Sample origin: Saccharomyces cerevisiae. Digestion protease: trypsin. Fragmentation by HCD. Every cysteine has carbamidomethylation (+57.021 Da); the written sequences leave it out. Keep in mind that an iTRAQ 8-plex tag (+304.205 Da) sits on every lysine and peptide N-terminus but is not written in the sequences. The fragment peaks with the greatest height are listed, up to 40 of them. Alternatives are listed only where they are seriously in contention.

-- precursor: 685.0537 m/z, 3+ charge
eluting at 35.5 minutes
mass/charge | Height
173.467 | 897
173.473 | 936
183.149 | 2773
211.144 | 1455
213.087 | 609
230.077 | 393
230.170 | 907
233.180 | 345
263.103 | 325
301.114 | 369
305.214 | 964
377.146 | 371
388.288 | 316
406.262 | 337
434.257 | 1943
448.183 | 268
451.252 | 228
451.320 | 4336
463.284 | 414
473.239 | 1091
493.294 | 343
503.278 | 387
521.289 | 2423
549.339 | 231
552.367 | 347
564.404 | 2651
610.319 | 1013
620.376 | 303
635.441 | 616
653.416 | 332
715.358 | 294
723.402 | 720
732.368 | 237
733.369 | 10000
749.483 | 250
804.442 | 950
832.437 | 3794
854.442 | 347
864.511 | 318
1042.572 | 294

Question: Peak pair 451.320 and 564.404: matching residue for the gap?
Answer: The interval measures 113.084 and matches leucine or isoleucine (L/I), residue mass 113.084.

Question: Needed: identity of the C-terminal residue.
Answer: Residue: lysine (K).

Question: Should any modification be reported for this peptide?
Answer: Negative.

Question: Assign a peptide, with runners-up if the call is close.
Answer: ESPDVPLFDNALK
Conf.: 0.99

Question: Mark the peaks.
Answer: y1 at 451.320; y2 at 564.404; y3 at 635.441; y4 at 749.483; y5 at 864.511; b1 at 434.257; b2 at 521.289; b4 at 733.369; b5 at 832.437; b7 at 1042.572; b2-H2O at 503.278; b4-H2O at 715.358; a1 at 406.262; a2 at 493.294; a5 at 804.442; int PL-CO at 183.149; int PL at 211.144; int PD at 213.087; int DN at 230.077; int FD at 263.103; int DNA at 301.114; int FDN at 377.146; int FDNA at 448.183; int PLFD at 473.239; cleaved tag at 305.214